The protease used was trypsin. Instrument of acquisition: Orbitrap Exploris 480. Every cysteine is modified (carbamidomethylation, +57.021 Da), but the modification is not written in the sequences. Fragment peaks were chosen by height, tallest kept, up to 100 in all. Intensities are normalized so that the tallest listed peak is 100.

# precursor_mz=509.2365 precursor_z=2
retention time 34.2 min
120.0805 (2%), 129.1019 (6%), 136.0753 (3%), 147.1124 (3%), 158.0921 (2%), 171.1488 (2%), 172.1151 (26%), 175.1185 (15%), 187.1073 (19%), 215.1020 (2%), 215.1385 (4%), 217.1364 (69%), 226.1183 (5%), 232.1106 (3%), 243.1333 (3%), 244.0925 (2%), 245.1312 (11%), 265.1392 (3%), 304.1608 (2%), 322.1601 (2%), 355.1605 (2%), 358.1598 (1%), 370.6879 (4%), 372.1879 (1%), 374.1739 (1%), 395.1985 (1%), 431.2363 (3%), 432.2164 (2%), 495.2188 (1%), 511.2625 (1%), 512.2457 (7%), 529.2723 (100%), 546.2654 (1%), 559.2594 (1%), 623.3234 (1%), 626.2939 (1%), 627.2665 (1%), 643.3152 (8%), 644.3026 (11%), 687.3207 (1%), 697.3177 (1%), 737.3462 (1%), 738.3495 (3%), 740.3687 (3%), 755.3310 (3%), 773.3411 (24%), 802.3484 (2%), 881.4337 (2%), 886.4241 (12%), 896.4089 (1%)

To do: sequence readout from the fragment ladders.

Taking the precursor at m/z 509.2365 with its charge of 2+, we get a neutral mass of 1016.458 Da.

y ladder, read from the C-terminal end, beginning with water plus a proton (19.018):
y1 175.1185: +156.1007 = R
y2 304.1608: +129.0423 = E
y3 432.2164: +128.0556 = Q
y4 529.2723: +97.0559 = P
y5 644.3026: +115.0303 = D
y6 773.3411: +129.0385 = E
y7 886.4241: +113.0830 = L/I
Final y -> MH+: 131.04 = M

From the N-terminus, the b series, with one proton (1.007) as its origin:
b2 245.1312: +244.1239 = a gap, perhaps F + P, or L/I + M
b3 374.1739: +129.0427 = E

Match: MLEDPQER, calculated mass 1016.460 Da. The masses do not tell L from I, so that choice is not read from the ladders.

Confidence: high
Identified fragments: {"y1-NH3": 158.0921, "y1": 175.1185, "int(LE-CO)": 215.1385, "a2": 217.1364, "int(PQ)": 226.1183, "int(LE)": 243.1333, "b2": 245.1312, "y4^2": 265.1392, "y2": 304.1608, "int(PQE)": 355.1605, "int(LED)": 358.1598, "b3": 374.1739, "y3": 432.2164, "y4-H2O": 511.2625, "y4-NH3": 512.2457, "y4": 529.2723, "y5-H2O": 626.2939, "y5-NH3": 627.2665, "y5": 644.3026, "y6-H2O": 755.3310, "y6": 773.3411, "y7": 886.4241}